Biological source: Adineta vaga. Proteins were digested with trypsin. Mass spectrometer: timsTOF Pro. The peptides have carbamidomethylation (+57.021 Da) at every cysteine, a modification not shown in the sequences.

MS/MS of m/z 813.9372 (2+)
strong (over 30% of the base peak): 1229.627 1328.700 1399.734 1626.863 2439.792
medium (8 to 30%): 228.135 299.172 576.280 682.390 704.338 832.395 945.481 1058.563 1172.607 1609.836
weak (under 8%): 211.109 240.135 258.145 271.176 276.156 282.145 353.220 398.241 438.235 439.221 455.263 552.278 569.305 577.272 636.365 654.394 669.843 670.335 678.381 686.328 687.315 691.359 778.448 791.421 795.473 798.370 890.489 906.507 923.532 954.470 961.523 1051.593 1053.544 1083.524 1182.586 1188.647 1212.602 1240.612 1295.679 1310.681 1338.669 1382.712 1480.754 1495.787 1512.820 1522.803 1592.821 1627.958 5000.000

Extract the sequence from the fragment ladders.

Precursor: m/z 813.9372; charge: 2+; neutral mass: 1625.860 Da.

The y ladder begins at 19.018 (water plus a proton) and is read from the C-terminus:
y2 276.156: +257.138 = a mass that would fit E + K, or R + T
y3 439.221: +163.065 = Y
y4 576.280: +137.059 = H
y5 704.338: +128.058 = Q
y6 832.395: +128.057 = Q
y7 945.481: +113.086 = L/I
y8 1058.563: +113.082 = L/I
y9 1172.607: +114.044 = N
y10 1229.627: +57.020 = G
y11 1328.700: +99.073 = V
y12 1399.734: +71.034 = A
y13 1512.820: +113.086 = L/I
What is left from the last y ion to MH+: 114.05 = N

Start at 1.007 (a proton) and follow the b series from the N-terminus:
b2 228.135: +227.128 = a mass that would fit A + R, or L/I + N, or Q + V
b3 299.172: +71.037 = A
b4 398.241: +99.069 = V
b5 455.263: +57.022 = G
b6 569.305: +114.042 = N
b7 682.390: +113.085 = L/I
b8 795.473: +113.083 = L/I
b9 923.532: +128.059 = Q
b10 1051.593: +128.061 = Q
b11 1188.647: +137.054 = H
b13 1480.754: +292.107 = a mass that would fit E + Y
Last b ion to MH+ minus water: 128.10 = K

From b 1480.754, y 276.156 and the neutral mass: 129.04 = E

The peptide in the match is NLAVGNLLQQHYEK, at 1625.853 Da by calculation. Note that the steps do not separate L from I.

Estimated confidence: almost certain
Explained peaks: 1626.863 is precursor, 1229.627 is y10, 1399.734 is y12, 1328.700 is y11, 299.172 is b3, 945.481 is y7, 832.395 is y6, 576.280 is y4, 228.135 is b2, 1058.563 is y8, 682.390 is b7, 704.338 is y5, 1172.607 is y9, 398.241 is b4, 439.221 is y3, 1512.820 is y13, 1382.712 is y12-NH3, 1212.602 is y10-NH3, 569.305 is b6, 687.315 is y5-NH3, 455.263 is b5, 795.473 is b8, 1188.647 is b11, 1495.787 is y13-NH3, 438.235 is b5-NH3, 258.145 is y2-H2O, 778.448 is b8-NH3, 654.394 is a7, 552.278 is b6-NH3, 1051.593 is b10, 276.156 is y2, 686.328 is y5-H2O, 1480.754 is b13, 1310.681 is y11-H2O, 282.145 is b3-NH3, 211.109 is b2-NH3, 271.176 is a3, 923.532 is b9, 906.507 is b9-NH3